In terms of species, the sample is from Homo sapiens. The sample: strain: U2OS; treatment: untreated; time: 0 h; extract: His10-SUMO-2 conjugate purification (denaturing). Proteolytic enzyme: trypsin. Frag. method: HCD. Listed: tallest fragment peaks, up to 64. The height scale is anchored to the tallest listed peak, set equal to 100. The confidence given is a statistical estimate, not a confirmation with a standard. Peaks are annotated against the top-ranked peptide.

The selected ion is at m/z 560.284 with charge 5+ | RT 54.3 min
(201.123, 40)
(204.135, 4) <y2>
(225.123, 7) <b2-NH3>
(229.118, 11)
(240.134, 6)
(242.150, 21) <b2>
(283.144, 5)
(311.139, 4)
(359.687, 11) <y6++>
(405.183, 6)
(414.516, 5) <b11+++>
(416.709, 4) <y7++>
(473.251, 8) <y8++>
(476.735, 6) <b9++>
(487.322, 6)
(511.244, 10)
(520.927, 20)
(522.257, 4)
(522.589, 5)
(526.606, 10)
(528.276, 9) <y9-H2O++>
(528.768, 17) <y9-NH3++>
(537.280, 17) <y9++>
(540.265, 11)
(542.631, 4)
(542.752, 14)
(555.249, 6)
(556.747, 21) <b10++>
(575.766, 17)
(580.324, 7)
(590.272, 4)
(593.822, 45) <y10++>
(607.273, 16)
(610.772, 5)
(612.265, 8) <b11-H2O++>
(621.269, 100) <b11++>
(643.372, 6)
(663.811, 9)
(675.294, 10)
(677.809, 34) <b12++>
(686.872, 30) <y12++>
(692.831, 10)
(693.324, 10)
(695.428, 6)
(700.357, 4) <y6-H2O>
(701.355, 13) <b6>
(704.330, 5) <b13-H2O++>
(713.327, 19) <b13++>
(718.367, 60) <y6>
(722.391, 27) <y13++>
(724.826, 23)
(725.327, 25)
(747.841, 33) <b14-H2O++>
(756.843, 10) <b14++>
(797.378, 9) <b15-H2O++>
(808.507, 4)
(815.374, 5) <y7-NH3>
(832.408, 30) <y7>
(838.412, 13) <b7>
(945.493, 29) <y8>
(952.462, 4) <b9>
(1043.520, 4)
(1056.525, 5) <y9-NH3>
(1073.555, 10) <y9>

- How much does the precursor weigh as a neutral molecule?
  By the relation M = (m/z − 1.00728) × 5, M is 2796.384 Da.

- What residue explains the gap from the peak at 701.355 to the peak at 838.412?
  Observed 137.057, residue mass 137.059, matched to histidine (H).

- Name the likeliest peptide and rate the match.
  {"IQTRSDHGGC[+57.0215]ELASVLQLNPC[+57.0215]RTGK": "99%"}

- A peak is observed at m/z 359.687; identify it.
  m/z 359.687 is y6++: the last 6 residues (PCRTGK), charge 2+.

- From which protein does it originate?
  DNA endonuclease RBBP8 (RBBP8, Q99708), residues 614 to 638.

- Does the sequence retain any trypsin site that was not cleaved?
  Count: 2. Location: after R4 and R22.